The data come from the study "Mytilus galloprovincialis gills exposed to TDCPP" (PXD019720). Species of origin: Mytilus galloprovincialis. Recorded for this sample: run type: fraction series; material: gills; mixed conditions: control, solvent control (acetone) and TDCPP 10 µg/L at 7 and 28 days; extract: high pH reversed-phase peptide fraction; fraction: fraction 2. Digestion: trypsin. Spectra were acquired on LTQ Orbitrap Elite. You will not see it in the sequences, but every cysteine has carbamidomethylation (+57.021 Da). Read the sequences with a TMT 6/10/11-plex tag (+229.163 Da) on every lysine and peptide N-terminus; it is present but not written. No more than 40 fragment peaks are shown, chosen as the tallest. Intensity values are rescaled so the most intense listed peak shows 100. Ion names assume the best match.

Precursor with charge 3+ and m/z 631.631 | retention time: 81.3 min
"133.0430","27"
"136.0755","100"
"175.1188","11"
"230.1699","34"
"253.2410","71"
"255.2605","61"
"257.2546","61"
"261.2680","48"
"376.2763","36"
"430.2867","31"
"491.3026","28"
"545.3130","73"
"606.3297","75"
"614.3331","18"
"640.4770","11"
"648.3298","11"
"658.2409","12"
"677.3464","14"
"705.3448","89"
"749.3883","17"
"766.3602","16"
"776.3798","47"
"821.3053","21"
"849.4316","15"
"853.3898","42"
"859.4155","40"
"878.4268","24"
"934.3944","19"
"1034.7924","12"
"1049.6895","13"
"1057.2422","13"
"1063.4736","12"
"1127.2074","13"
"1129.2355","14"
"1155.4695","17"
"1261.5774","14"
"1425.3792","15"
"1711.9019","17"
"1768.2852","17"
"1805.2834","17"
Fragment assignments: 376.2763: y1, 491.3026: y2, 606.3297: y3, 766.3602: y4, 853.3898: y5, 430.2867: b2, 545.3130: b3, 705.3448: b4, 776.3798: b5, 859.4155: b6-H2O, 677.3464: a4, 133.0430: Imm-C(cam), 136.0755: Imm-Y, 230.1699: whole tag
Hits:
- TVDCATYSCDDK: near certain, 99%
Calculated mass: 1891.8698 Da
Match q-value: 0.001
Source protein: Uncharacterized protein (MGAL_10B061575, A0A8B6EA84)
Position in protein: 48-59
Order taken from the database: T1-V2, T6-Y7